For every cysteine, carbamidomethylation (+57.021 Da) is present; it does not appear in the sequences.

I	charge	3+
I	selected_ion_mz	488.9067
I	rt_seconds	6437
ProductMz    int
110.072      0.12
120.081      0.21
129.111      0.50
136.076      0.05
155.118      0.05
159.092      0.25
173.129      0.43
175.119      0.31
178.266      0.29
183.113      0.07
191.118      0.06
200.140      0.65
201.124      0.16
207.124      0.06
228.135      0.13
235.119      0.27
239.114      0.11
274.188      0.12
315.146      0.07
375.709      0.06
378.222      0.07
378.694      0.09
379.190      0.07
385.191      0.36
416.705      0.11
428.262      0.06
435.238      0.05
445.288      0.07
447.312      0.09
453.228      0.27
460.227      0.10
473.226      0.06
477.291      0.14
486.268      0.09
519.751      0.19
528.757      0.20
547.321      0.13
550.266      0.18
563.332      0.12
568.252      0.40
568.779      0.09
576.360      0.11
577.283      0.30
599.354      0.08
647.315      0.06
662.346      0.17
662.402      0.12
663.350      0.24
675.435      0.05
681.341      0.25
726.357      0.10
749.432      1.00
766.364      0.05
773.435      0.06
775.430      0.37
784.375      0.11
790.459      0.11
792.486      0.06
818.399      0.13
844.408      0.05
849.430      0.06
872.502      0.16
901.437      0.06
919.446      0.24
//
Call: (-17.03)-QSLPHTHIDFMR 99%
Modifications: cyclisation to pyroglutamate on the N-terminus
Elemental formula: C65H97N19O18S
Calculated monoisotopic mass: 1463.6980 Da
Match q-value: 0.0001
Source protein: Probable serine/threonine specific protein phosphatase protein (RHE_CH03362, Q2K4W1)
Protein positions: 140-151
Organism: Rhizobium etli
Stretches of unproven order: Q1-L3, F10-M11
Peaks accounted for:
110.07,Imm-H
120.08,Imm-F
175.12,y1
385.19,y9+++
435.24,internal SLPH
453.23,y3
460.23,y7++
473.23,internal PHTH
519.75,y8-H2O++
528.76,y8++
568.25,y4
577.28,y9++
647.32,b6
681.34,y5
766.36,b7-H2O
784.38,b7
818.40,y6
901.44,y7-H2O
919.45,y7

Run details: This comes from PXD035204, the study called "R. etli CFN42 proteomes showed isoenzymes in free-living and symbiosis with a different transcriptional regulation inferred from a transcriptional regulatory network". The biological source of the sample is Rhizobium etli CFN 42. Sample details: strain: CFN42; material: free-living cells; setting: free-living culture; time: 6 h growth; medium: minimal medium with ammonium chloride and succinate. Digestion enzyme: trypsin. The measurements used LTQ as the mass spectrometer and HCD for fragmentation.